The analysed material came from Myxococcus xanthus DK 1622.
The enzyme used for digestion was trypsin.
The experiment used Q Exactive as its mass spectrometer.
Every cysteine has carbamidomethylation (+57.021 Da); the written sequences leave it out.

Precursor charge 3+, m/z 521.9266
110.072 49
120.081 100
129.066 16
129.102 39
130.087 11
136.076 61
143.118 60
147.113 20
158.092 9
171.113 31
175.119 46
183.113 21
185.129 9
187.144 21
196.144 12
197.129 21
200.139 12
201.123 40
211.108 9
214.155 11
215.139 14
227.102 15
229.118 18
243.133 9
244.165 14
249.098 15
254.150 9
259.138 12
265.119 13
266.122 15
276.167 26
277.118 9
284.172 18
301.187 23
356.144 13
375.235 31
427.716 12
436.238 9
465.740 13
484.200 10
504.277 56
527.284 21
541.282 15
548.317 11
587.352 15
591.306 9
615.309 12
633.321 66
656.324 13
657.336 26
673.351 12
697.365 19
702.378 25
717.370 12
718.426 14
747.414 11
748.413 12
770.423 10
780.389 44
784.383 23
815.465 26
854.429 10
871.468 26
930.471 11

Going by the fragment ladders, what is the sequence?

Taking the precursor at m/z 521.9266 with its charge of 3+, we get a neutral mass of 1562.758 Da.

Stepping through the y ions from the C-terminus, beginning from water plus a proton (19.018):
y1 175.119: +156.101 = R
y2 276.167: +101.048 = T
y3 375.235: +99.068 = V
y4 504.277: +129.042 = E
y5 633.321: +129.044 = E
y6 780.389: +147.068 = F
MH+ minus the last y ion: 783.38 = an unread stretch

b ladder from the N-terminus, baseline proton = 1.007:
b2 200.139: +199.132 = a gap (could be A + K, in either order)
b3 301.187: +101.048 = T
b5 527.284: +226.097 = a gap (could be E + P, in either order)
b6 656.324: +129.040 = E
b7 784.383: +128.059 = Q

These singly charged ions give only part of the sequence: [199.132]T[226.097]EQFEEVTR.

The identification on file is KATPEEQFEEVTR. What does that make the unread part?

- KA: calculated 199.132, observed 199.132
- PE: calculated 226.095, observed 226.097
Peptide mass: 1562.758 Da (calculated).

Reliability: 0.99
Ions assigned:
ion	m/z
imm F	120.08
y(1)-NH3	158.09
y(1)	175.12
b(2)-NH3	183.11
b(2)	200.14
y(2)-NH3	259.14
y(2)	276.17
b(3)	301.19
PEE internal	356.14
y(3)	375.24
PEEQ internal	484.20
y(4)	504.28
b(5)	527.28
y(5)-H2O	615.31
y(5)	633.32
b(6)	656.32
y(6)	780.39
b(7)	784.38